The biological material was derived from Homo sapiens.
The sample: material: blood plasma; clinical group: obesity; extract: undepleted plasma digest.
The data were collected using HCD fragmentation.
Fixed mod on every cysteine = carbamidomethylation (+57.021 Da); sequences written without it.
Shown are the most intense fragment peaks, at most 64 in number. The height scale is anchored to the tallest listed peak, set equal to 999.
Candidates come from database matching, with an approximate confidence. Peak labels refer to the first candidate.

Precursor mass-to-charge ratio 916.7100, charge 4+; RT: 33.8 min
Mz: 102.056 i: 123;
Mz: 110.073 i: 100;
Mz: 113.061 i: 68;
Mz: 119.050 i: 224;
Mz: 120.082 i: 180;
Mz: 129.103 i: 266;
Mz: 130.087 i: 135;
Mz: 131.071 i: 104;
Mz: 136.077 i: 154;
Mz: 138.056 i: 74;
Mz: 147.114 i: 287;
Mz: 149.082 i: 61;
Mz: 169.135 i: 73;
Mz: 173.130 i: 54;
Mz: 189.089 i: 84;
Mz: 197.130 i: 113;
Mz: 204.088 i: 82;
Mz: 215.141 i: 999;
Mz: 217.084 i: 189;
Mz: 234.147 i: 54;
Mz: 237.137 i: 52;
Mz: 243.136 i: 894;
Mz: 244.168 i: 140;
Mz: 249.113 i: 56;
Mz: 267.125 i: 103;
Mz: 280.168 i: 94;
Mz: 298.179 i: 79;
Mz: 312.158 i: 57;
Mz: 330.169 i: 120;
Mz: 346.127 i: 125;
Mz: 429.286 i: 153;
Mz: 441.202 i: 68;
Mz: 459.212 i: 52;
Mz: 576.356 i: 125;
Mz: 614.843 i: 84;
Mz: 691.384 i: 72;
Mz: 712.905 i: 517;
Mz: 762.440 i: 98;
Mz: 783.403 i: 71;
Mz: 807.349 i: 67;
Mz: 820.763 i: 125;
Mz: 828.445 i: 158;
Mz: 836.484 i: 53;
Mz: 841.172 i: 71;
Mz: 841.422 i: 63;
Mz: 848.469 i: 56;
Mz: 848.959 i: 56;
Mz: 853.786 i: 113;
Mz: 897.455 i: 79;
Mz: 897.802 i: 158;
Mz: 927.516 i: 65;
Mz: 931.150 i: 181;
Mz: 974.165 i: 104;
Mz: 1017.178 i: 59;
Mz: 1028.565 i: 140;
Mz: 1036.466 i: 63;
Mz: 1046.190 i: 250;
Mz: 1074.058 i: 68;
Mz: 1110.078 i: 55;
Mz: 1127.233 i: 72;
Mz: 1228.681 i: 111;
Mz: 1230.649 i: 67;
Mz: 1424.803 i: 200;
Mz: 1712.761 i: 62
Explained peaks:
y1 +K	147.114
y4 +PGK	429.286
y5 +F	576.356
y6 +D	691.384
y7 +H	828.445
y8 +V	927.516
y9 +T	1028.565
y11 +TV	1228.681
y11++	614.843
y13 +PV	1424.803
y13++	712.905
y14++ +V	762.440
y16++ +GD	848.469
y20++	1074.058
y23++ +LEA	1230.649
y23+++	820.763
y24+++ +V	853.786
y1-H2O	129.103
y1-NH3	130.087
y5-NH3++	280.168
internal VP-CO	169.135
internal ES-CO	189.089
internal VP	197.130
internal LE-CO	215.141
internal ES	217.084
internal VH	237.137
internal LE	243.136
internal PVT	298.179
internal DVP	312.158
internal LES	330.169
internal ESE	346.127
internal LESE	459.212
imm E	102.056
imm H	110.073
imm F	120.082
Call: LRLESEETM[Oxidation]VLEAHDAQGDVPVTVTVHDFPGKK
Chance of being right: 90%
Mods: oxidation on M9; Molecular formula: C159H255N43O54S; Calculated mass: 3662.8250 Da; Matched intensity: 70%; Backbone bonds with an ion: 14 of 32; Protein: Complement C3 (C3, P01024); Protein positions: 34-66; Neutral mass: 3662.811 Da; Order not fixed by the main ion series: L1-M9, L11-A13, H14-Q17, G18-D19, P21-V22, T23-V24, P30-K32